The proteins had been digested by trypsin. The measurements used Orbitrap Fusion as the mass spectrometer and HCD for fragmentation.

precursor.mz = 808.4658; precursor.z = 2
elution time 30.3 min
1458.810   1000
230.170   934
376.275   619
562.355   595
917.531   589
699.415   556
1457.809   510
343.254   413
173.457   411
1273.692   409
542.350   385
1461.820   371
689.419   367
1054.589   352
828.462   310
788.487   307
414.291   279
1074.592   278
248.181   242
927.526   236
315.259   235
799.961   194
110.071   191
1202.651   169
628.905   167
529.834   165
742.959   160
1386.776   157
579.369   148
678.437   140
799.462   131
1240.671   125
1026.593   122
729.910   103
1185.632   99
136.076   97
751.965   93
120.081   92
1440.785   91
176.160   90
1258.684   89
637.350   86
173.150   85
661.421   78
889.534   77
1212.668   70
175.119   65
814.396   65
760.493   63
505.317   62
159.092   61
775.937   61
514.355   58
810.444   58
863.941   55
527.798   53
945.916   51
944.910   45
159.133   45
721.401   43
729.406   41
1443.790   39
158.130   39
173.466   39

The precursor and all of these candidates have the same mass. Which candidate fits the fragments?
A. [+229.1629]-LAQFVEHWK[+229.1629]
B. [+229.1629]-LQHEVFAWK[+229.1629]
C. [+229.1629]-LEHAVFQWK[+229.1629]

Candidate A. Number of matched b and y ions: 18 for A, 8 for B and 8 for C.

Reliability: strong
Matched peaks: 110.071: Imm-H, 120.081: Imm-F, 159.092: Imm-W, 230.170: cleaved tag, 315.259: a1, 343.254: b1, 376.275: y1, 414.291: b2, 514.355: a3, 527.798: b7^2, 542.350: b3, 562.355: y2, 637.350: y8^2, 661.421: a4, 689.419: b4, 699.415: y3, 760.493: a5, 788.487: b5, 799.462: precursor-18^2, 799.961: precursor-17^2, 810.444: y4-18, 828.462: y4, 889.534: a6, 917.531: b6, 927.526: y5, 1026.593: a7, 1054.589: b7, 1074.592: y6, 1185.632: y7-17, 1202.651: y7, 1212.668: a8, 1240.671: b8, 1273.692: y8